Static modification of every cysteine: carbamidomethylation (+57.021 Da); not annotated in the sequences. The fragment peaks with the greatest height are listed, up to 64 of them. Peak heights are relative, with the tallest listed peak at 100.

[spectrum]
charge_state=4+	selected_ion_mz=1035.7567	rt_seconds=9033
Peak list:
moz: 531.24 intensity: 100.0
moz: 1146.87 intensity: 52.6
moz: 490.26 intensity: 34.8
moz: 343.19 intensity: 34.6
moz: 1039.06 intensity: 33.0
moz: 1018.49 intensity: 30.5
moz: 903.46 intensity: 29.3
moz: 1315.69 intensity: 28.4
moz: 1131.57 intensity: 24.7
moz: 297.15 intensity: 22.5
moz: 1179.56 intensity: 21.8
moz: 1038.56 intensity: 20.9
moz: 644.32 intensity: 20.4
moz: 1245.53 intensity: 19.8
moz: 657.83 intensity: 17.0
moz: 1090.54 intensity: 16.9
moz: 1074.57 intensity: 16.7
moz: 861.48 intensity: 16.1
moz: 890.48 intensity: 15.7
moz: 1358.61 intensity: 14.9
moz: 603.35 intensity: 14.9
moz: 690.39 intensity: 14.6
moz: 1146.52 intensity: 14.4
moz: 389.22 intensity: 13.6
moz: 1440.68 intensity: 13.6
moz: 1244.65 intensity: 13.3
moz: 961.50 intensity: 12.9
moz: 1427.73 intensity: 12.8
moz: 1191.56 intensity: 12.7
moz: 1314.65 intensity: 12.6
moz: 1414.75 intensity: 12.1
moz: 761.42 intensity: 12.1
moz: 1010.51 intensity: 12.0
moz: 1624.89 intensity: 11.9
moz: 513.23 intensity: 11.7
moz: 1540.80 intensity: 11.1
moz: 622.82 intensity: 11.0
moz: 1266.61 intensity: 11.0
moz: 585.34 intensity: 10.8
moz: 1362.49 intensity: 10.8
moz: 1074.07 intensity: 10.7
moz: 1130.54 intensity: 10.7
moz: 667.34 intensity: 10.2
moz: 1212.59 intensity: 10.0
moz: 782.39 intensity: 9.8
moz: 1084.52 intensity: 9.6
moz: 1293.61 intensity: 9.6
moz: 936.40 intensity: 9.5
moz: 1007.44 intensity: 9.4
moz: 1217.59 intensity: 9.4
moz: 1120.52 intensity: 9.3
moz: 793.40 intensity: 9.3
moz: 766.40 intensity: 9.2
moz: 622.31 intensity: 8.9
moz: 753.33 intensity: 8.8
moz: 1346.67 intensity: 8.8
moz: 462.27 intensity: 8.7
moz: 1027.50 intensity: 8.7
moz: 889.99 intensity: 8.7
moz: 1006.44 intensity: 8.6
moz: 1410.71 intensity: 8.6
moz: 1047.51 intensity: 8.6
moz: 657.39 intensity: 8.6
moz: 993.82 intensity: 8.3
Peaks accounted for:
b3	343.19
int(LQF)	389.22
a4	462.27
b4	490.26
b5-H2O	585.34
b5	603.35
y5	667.34
y6	766.40
y15(2+)	861.48
y16(2+)	889.99
y16(2+) 13C	890.48
y7	903.46
y27(3+)	993.82
y8	1018.49
y28(3+)	1027.50
y19(2+)	1038.56
y19(2+) 13C	1039.06
y20(2+)	1074.07
y20(2+) 13C	1074.57
y9	1131.57
y32(3+)	1146.87
b34(3+)	1191.56
y10	1244.65
y35(3+)	1266.61
y11	1315.69
y12	1414.75
y14	1624.89
Candidate sequences: {"TLQFIVGEDGTCGAN[Deamidated]YEHAPAEGPPIVALIDHVVEYTR": "55%", "TLQFIVGEDGTCGANYEHAPAEGPPIVALIDHVVEYTR picked at isotope +1": "30%"}
Either deamidation, or the instrument picked a heavier isotope.
Source protein: Carnitine O-acetyltransferase (CRAT, A0A671VCC0)
Residues: 336-373

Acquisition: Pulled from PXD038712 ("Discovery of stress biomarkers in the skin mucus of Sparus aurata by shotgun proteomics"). Biological source: Sparus aurata. The digesting enzyme was trypsin. The peptides were measured on Q Exactive.